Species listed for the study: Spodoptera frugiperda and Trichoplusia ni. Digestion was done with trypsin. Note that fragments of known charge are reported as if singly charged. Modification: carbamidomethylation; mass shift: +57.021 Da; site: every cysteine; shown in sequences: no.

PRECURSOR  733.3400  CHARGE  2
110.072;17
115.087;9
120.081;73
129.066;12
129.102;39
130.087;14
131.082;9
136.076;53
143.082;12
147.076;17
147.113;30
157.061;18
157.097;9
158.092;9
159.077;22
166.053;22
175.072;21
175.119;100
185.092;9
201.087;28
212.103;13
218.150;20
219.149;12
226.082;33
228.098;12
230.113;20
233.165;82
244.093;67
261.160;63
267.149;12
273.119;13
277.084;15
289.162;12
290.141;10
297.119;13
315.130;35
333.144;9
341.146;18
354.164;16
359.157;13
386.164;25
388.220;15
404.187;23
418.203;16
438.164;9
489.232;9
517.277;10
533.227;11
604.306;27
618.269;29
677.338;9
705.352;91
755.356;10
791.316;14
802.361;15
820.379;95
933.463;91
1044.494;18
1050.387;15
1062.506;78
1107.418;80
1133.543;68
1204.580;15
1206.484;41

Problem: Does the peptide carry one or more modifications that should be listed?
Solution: Modifications to report: none.

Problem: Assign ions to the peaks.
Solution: {"y1 +R": 175.12, "y3 +ND": 404.19, "y4 +I": 517.28, "y5 +S": 604.31, "y6 +T": 705.35, "y7 +D": 820.38, "y8 +L": 933.46, "y10 +AE": 1133.54, "y11 +A": 1204.58, "b2 +SS": 175.07, "b4 +SA": 333.14, "b11": 1062.51, "y1-NH3": 158.09, "y2-NH3": 273.12, "y7-H2O": 802.36, "b2-H2O": 157.06, "b3-H2O": 244.09, "b4-H2O": 315.13, "b5-H2O": 386.16, "b11-H2O": 1044.49, "a2": 147.08, "AA-CO internal": 115.09, "SA-CO internal": 131.08, "AA internal": 143.08, "SA internal": 159.08, "AE internal": 201.09, "SAA-H2O internal": 212.10, "SAA internal": 230.11, "SAAE internal": 359.16}

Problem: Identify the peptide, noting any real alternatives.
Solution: SSSAAELDTSINDR
Chance of being right: 0.99
Close rivals: none close